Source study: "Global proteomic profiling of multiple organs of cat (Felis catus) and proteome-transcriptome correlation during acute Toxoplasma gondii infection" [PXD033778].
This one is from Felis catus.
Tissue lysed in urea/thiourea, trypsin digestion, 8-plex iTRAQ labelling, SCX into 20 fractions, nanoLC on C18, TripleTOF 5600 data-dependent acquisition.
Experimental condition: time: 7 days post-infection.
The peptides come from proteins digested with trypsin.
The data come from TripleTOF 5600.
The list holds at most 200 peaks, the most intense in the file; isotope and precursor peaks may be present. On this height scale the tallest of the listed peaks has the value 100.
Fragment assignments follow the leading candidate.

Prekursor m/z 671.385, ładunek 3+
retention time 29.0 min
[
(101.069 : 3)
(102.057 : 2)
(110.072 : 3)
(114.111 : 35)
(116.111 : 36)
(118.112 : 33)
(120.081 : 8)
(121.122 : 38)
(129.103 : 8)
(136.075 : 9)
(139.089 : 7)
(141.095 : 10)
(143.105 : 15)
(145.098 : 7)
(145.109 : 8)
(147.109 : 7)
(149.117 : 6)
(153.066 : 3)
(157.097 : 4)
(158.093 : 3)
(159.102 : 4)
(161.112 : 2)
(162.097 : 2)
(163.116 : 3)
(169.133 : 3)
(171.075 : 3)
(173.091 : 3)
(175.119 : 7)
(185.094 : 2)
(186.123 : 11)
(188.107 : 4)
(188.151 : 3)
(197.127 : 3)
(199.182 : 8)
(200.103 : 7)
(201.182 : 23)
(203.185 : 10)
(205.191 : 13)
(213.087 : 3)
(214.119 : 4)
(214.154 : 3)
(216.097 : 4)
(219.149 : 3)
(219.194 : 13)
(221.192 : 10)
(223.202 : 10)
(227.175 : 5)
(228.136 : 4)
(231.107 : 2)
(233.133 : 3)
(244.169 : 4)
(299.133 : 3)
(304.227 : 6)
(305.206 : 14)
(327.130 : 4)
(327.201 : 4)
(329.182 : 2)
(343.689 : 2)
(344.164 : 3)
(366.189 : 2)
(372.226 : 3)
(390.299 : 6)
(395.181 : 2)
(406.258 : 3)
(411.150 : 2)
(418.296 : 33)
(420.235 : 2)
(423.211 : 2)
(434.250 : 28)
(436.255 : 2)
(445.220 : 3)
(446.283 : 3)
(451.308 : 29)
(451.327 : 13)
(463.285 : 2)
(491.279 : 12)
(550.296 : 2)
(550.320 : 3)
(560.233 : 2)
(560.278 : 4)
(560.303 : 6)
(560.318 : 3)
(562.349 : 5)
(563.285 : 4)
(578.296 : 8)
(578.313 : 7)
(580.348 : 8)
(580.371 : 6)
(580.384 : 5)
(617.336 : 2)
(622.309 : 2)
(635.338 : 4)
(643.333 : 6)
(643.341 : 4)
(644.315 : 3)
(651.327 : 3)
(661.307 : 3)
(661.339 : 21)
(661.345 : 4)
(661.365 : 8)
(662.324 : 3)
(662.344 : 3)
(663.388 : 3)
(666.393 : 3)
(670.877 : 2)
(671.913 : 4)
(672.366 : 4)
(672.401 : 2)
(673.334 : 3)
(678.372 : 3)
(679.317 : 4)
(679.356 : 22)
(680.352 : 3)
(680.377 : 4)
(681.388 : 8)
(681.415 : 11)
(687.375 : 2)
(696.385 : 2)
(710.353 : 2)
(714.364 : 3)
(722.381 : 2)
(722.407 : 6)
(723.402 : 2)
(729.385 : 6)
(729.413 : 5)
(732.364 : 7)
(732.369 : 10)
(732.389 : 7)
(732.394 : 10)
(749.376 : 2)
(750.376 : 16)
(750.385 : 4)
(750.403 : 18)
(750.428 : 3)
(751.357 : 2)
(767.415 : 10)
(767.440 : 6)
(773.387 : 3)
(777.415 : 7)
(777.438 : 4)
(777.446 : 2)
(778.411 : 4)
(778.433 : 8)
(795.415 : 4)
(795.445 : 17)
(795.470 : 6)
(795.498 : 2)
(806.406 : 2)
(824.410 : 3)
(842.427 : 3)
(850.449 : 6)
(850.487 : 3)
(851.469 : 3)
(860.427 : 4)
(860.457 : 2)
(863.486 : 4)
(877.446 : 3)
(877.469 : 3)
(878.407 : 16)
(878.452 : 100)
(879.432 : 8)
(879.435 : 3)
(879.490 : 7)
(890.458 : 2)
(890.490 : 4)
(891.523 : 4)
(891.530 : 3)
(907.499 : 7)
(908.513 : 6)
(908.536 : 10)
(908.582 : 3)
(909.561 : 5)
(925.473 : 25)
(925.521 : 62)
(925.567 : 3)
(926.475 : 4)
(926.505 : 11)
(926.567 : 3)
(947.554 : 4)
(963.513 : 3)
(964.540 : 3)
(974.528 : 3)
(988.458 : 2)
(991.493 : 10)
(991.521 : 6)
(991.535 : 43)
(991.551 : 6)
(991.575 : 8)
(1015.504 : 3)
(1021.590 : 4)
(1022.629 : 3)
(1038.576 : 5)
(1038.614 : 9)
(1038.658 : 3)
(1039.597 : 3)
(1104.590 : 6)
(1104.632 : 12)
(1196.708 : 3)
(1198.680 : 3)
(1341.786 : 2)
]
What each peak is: 114.111 (reporter), 116.111 (reporter), 118.112 (reporter), 121.122 (reporter), 329.182 (internal-INT), 406.258 (a1), 434.250 (b1), 451.327 (y1), 463.285 (a2), 491.279 (b2), 550.320 (a3), 560.303 (b3-H2O), 562.349 (y2-H2O), 578.313 (b3), 580.371 (y2), 661.345 (b4-H2O), 662.344 (b4-H2O isotope), 663.388 (y3-H2O), 679.356 (b4), 681.415 (y3), 732.389 (b5-H2O), 750.385 (b5), 777.438 (y4-H2O), 778.433 (y4-NH3), 795.445 (y4), 860.427 (b6-H2O), 878.452 (b6), 891.523 (y5-NH3), 908.536 (y5), 974.528 (b7-NH3), 991.535 (b7), 1104.632 (b8)
Top hit: [iTRAQ8plex]-EGSTAQLIINTEK[iTRAQ8plex] (prob. 99%)
Modifications: an iTRAQ 8-plex tag on the N-terminus and an iTRAQ 8-plex tag on K13; Matched intensity: 33%; Cleavages seen: 12 of 12; Protein match: AP-3 complex subunit beta (AP3B1, A0ABI7Y2X3); Position in protein: 1087-1099; Precursor neutral mass: 2011.133 Da; Stretches of unproven order: none